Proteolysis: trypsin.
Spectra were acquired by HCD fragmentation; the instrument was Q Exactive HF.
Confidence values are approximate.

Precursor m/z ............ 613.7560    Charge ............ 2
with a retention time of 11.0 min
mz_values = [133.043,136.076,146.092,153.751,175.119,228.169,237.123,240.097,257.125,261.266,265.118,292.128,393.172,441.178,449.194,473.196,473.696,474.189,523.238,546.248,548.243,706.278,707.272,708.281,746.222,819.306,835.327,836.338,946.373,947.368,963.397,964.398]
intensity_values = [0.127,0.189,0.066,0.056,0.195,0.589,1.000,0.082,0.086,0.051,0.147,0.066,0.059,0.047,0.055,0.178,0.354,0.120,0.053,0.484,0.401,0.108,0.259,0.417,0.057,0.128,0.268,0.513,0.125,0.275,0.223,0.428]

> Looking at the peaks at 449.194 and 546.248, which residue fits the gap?
The gap comes to 97.054. The residue that fits is proline (P), residue mass 97.053.

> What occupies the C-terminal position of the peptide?
Arginine (R)

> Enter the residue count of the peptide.
It has 9 residues.

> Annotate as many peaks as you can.
175.119 y1 +R
449.194 y3 +C(cam)N
546.248 y4 +P
706.278 y5 +C(cam)
265.118 b2 +TY
393.172 b3 +Q
237.123 a2
133.043 Imm-C(cam)
136.076 Imm-Y

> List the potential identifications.
TYQQC(cam)PC(cam)NR
Assignment confidence: 99%

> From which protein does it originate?
Chromosome 5 C1orf56 homolog (A0A9L0SLJ4), residues 348 to 356 (not unique: other genes encoding it, 3).